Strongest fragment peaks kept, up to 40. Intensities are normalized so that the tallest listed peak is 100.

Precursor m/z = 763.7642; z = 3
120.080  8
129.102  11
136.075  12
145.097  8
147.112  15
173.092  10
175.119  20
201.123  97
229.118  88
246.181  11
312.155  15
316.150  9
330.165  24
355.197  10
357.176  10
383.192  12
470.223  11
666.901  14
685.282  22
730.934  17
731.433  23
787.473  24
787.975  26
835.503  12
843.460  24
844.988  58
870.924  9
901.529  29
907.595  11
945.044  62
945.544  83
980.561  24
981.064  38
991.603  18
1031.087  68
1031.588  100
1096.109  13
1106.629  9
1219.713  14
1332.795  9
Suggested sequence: VETASIDIQIIDRPGPPQIVK
Certainty: near certain, 99%
Elemental formula: C102H173N27O32
Intensity explained: 88%
Bonds covered: 14 of 20
Source protein: Myosin-binding protein C, slow-type (MYBPC1, Q00872)
Location: 919-939
Measured neutral mass: 2288.271 Da
Residues the ladder does not order: V1-E2, P14-I19
Peak identities:
- y(19) 2+ 13C, 1031.588
- a(2), 201.123
- b(2), 229.118
- y(17) 2+ 13C, 945.544
- y(19) 2+, 1031.087
- y(17) 2+, 945.044
- y(15) 2+, 844.988
- y(18) 2+ 13C, 981.064
- y(16) 2+, 901.529
- y(14) 2+ 13C, 787.975
- y(14) 2+, 787.473
- b(3), 330.165
- y(18) 2+, 980.561
- y(13) 2+ 13C, 731.433
- y(9), 991.603
- y(13) 2+, 730.934
- y(1), 147.112
- b(3)-H2O, 312.155
- y(12) 2+, 666.901
- y(11), 1219.713
- b(4)-H2O, 383.192
- y(8), 835.503
- y(2), 246.181
- b(5)-H2O, 470.223
- y(1)-H2O, 129.102
- internal-TA, 173.092
- internal-DIQ, 357.176
- y(12), 1332.795
- y(10), 1106.629
- internal-SID, 316.150
- internal-TA-CO, 145.097

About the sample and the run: Species: Homo sapiens. Conditions of this sample: clinical group: histologically normal; time: adult; material: esophagus; extract: SDS-PAGE gel protein fractionation; method: gel fractionation, LTQ Orbitrap Velos; fraction: 10. Precursor fragmentation: HCD.